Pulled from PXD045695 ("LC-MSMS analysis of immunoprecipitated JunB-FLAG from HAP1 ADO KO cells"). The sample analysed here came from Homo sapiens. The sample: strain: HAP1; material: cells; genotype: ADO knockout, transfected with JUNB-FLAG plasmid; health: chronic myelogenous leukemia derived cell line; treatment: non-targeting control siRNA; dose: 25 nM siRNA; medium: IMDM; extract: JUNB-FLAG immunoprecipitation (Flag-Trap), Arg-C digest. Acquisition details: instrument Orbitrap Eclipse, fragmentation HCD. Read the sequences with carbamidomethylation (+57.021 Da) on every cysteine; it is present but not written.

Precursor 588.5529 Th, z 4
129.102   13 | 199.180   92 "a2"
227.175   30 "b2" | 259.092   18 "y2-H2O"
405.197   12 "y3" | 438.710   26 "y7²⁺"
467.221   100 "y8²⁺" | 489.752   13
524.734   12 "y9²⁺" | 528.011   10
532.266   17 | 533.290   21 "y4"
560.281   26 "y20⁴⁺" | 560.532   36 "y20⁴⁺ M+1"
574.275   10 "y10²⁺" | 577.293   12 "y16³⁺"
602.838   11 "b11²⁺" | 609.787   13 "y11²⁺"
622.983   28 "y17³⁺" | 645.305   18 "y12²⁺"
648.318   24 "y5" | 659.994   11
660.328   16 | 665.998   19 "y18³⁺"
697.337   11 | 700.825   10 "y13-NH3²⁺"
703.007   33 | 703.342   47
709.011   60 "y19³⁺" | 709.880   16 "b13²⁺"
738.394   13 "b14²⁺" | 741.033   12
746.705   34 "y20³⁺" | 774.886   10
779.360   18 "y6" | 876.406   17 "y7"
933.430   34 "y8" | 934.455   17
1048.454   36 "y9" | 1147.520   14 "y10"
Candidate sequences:
1. LLEEHAKLQAAVDGPMDKKEE (confidence 0.99)
Molecular formula: C101H167N27O35S
Explained intensity: 78%
Cleavages seen: 15 of 20
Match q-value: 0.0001
Species: Homo sapiens
Neutral mass: 2350.182 Da
Order not shown by the fragments: A6-Q9, K19-E21